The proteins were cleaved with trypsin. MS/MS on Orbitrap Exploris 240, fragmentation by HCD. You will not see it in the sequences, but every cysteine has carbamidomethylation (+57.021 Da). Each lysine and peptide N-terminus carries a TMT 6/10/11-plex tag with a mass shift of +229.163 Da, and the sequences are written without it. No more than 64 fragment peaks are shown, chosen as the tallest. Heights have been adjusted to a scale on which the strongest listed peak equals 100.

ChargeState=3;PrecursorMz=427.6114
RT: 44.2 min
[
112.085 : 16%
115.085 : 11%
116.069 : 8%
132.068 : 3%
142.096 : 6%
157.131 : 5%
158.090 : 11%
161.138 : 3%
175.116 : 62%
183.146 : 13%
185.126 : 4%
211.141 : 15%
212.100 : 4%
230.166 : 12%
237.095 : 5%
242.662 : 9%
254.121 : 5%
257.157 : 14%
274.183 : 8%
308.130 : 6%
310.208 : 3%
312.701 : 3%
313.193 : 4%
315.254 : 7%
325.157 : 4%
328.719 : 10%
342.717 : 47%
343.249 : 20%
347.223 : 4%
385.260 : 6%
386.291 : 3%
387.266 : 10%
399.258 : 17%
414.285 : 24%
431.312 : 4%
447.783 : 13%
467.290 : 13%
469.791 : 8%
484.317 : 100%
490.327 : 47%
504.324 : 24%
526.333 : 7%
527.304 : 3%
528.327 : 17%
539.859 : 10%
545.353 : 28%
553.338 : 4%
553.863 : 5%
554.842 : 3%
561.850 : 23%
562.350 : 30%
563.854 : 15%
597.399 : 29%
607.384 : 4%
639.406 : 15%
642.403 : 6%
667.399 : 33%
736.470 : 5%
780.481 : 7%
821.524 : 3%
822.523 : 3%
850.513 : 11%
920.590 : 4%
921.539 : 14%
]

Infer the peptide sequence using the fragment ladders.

A neutral mass of 1279.812 Da follows from the precursor at m/z 427.6114 with charge 3+.

y series | from C-terminus | start H2O + H+ (19.018):
y1 175.116: +156.098 = R
y2 274.183: +99.067 = V
y3 387.266: +113.083 = L/I
y4 484.317: +97.051 = P
y5 597.399: +113.082 = L/I
Going from the last y ion to the whole peptide (MH+): 683.42 = a gap, left open

For the b series, read from the N-terminus and start from a proton (1.007):
b1 343.249: +342.242 = L/I with the terminal +229.16
b2 414.285: +71.036 = A
b3 528.327: +114.042 = N

Across the two ladders, b 528.327 to the complement of y 597.399: 156.10 = R

The spectrum is assigned to LANRIPIVR, calculated mass 1279.829 Da. The ladders do not distinguish L from I.

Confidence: firm, 99%
Fragment matches: imm R-NH3 = 112.085; y1-NH3 = 158.090; y1 = 175.116; IP-CO internal = 183.146; IP internal = 211.141; whole tag = 230.166; y4²⁺ = 242.662; y2-NH3 = 257.157; y2 = 274.183; PIV internal = 310.208; a1 = 315.254; b4²⁺ = 342.717; b1 = 343.249; a2 = 386.291; y3 = 387.266; b5²⁺ = 399.258; b2 = 414.285; b6²⁺ = 447.783; y4-NH3 = 467.290; y8²⁺ = 469.791; y4 = 484.317; b7²⁺ = 504.324; b3 = 528.327; b8²⁺ = 553.863; y5 = 597.399; b4-NH3 = 667.399; y6-NH3 = 736.470; b5-NH3 = 780.481; y7-NH3 = 850.513